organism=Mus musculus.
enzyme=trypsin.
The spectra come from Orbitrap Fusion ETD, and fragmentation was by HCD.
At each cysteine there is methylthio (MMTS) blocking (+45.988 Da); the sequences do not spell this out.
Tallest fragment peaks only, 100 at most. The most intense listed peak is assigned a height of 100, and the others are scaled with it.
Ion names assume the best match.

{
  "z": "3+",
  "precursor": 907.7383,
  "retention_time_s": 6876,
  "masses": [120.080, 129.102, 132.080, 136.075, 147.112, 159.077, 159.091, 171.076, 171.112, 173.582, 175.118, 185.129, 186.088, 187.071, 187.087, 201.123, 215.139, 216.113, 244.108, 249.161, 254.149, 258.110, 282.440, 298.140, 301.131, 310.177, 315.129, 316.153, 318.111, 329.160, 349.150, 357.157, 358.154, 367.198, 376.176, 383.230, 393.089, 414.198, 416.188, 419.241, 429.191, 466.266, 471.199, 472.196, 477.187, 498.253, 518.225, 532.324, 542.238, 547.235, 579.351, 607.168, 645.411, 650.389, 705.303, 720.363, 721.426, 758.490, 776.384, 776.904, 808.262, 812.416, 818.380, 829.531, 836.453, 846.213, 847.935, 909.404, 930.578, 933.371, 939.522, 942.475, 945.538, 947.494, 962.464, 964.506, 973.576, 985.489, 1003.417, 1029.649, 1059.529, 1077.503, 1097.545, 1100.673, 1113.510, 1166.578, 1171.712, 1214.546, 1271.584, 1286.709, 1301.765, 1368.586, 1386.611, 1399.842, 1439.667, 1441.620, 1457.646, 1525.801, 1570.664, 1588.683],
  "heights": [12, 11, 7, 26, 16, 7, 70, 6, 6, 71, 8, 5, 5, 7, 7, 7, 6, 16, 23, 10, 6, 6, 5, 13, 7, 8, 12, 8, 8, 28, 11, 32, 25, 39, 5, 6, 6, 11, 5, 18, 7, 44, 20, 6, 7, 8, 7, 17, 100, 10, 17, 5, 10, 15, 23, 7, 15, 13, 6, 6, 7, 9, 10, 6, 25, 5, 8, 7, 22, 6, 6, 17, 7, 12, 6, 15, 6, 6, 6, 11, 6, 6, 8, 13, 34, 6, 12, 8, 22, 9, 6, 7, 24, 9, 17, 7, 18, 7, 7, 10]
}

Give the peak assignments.
147.112 y1 +K | 310.177 y2 +Y | 367.198 y3 +G | 466.266 y4 +V | 579.351 y5 +I | 650.389 y6 +A | 721.426 y7 +A | 836.453 y8 +D | 964.506 y9 +Q | 1113.510 y10 +C | 1214.546 y11 +T | 1271.584 y12 +G | 1386.611 y13 +D | 1457.646 y14 +A | 1588.683 y15 +M | 171.076 b2 +[Acetyl]-AG | 357.157 b3 +W | 471.199 b4 +N | 542.238 b5 +A | 705.303 b6 +Y | 818.380 b7 +I | 129.102 y1-H2O | 947.494 y9-NH3 | 1368.586 y13-H2O | 1570.664 y15-H2O | 1003.417 b9-NH3 | 329.160 a3 | 159.077 internal-GT | 185.129 internal-AI | 186.088 internal-NA | 187.071 internal-AD | 201.123 internal-SL | 216.113 internal-GW-CO | 244.108 internal-GW | 258.110 internal-DAA | 298.140 internal-IDS-H2O | 301.131 internal-WN | 315.129 internal-QDA | 316.153 internal-IDS | 318.111 internal-MAD | 349.150 internal-NAY | 358.154 internal-GWN | 393.089 internal-CQD | 429.191 internal-GWNA | 136.075 immonium Y | 159.091 immonium W

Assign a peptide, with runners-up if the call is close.
[Acetyl]-AGWNAYIDSLMADGTCQDAAIVGYK
Confidence in the match: very strong, 99%
Lower-ranked matches: none in contention